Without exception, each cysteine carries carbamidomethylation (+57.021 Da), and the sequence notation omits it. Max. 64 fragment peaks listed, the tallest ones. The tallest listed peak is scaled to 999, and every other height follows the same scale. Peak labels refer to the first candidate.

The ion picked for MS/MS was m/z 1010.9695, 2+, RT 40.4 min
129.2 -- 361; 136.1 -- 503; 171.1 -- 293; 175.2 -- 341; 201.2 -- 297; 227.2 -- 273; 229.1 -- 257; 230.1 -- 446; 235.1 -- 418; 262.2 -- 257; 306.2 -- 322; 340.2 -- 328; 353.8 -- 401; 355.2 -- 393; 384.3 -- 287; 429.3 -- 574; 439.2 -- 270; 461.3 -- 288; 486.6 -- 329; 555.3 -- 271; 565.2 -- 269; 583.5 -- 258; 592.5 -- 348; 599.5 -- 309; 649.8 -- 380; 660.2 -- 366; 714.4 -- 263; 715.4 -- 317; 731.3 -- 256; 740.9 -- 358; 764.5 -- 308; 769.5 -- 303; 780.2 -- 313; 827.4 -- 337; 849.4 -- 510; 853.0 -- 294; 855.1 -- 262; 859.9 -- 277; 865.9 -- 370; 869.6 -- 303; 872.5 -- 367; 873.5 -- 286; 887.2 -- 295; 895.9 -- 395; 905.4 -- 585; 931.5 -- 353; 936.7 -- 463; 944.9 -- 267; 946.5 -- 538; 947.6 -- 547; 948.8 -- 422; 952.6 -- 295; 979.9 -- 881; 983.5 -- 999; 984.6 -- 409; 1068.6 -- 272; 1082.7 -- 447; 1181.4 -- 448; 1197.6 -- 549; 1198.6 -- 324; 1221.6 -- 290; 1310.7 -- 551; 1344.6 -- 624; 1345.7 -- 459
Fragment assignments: 136.1 Y immonium; 175.2 y1+; 235.1 b2+; 306.2 b3+; 599.5 y11++ or y5+; 714.4 y6+; 827.4 y7+; 983.5 y9+; 984.6 y9+ M+1; 1082.7 y10+; 1197.6 y11+; 1198.6 y11+ M+1; 1344.6 y12+; 1345.7 y12+ M+1
Possible sequences:
* AYAENGAFDVGVLDSSSYR 0.99
Mods: none; Mass error: +3.5 ppm; Explained intensity: 26%; Source protein: Plastidial pyruvate kinase 3, chloroplastic (PKP3, Q93Z53); Location: 68-86

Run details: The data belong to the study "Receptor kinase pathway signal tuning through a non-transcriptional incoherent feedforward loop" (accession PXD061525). Material from Arabidopsis thaliana was analysed. Sample details: treatment: mock; material: seedlings; time: 2 h treatment; extract: anti-GFP immunoprecipitate, MAKR5 gel band 60-100 kDa. The peptides come from proteins digested with trypsin. Acquisition instrument: Orbitrap Fusion. Low-resolution MS/MS; allow 0.5 m/z on fragment masses.